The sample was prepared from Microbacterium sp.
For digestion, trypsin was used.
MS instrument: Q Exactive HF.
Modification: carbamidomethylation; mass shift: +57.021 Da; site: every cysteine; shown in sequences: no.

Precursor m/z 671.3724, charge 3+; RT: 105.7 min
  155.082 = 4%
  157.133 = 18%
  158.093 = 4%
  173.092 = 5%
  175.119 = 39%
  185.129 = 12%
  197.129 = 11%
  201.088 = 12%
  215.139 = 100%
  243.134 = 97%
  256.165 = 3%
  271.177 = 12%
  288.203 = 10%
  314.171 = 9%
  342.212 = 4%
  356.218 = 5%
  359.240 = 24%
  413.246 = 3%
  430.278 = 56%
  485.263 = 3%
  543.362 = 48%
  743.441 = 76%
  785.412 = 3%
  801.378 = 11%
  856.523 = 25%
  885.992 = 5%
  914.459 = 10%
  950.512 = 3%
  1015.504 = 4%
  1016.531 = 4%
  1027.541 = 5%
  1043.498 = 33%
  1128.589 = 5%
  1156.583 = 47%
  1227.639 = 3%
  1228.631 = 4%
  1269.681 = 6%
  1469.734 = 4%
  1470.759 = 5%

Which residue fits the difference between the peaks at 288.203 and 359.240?
The step is 71.037; alanine (A) has residue mass 71.037 and matches it.

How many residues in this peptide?
Its length is 18 residues.

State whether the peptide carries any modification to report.
No, none.

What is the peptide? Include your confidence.
* IELESERDALLAEIAALR - 0.99

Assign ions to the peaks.
* 157.13 = int(AL-CO)
* 158.09 = y1-NH3
* 173.09 = int(AE-CO)
* 175.12 = y1
* 185.13 = int(AL)
* 201.09 = int(AE)
* 215.14 = a2
* 243.13 = b2
* 256.17 = int(IAA)
* 271.18 = y2-NH3
* 288.20 = y2
* 314.17 = int(LAE)
* 342.21 = y3-NH3
* 356.22 = b3
* 359.24 = y3
* 413.25 = y4-NH3
* 430.28 = y4
* 485.26 = b4
* 543.36 = y5
* 743.44 = y7
* 856.52 = y8
* 1015.50 = a9
* 1043.50 = b9
* 1128.59 = a10
* 1156.58 = b10

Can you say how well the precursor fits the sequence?
The theoretical value, m/z 671.3723, yields a relative error of +0.2 ppm.

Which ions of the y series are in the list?
y1, y2, y3, y4, y5, y7 and y8.

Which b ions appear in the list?
b2, b3, b4, b9 and b10.

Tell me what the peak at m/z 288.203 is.
The ion y2 accounts for m/z 288.203: the last 2 residues (LR), charge 1+.